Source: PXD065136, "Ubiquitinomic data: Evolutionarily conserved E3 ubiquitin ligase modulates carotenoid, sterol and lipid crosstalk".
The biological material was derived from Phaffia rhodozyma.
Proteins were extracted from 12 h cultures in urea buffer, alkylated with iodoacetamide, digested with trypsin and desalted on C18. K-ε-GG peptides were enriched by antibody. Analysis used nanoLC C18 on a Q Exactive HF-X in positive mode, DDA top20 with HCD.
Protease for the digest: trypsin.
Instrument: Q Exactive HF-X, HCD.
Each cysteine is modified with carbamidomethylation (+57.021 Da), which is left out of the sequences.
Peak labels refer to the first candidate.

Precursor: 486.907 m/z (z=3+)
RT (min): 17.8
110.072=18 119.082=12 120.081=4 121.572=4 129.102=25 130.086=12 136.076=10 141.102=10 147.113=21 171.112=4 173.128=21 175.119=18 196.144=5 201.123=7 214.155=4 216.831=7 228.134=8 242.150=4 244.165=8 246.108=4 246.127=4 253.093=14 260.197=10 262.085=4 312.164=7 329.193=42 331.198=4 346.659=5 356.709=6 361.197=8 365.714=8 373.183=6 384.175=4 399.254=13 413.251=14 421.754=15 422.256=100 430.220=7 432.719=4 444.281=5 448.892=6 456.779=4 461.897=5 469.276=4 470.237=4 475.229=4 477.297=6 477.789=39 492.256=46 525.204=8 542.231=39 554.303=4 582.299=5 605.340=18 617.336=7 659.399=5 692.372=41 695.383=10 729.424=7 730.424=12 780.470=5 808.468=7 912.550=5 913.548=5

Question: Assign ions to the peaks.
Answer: 175.119 = y1, 329.193 = y3, 492.256 = y4, 605.340 = y5, 692.372 = y6, 253.093 = b2, 525.204 = b6, 384.175 = b7^2+, 312.164 = y3-NH3, 475.229 = y4-NH3, 110.072 = H immonium, 136.076 = Y immonium

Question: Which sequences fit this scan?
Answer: HDGTGGK[GG]SIYPGR
Assignment confidence: 0.99
Runners-up: none in contention

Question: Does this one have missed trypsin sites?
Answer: Zero.

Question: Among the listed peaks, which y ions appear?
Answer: y1, y3, y4, y5 and y6.

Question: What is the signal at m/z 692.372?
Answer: The ion y6 accounts for m/z 692.372: the last 6 residues (SIYPGR), charge 1+.

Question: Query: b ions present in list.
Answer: b2, b6 and b7.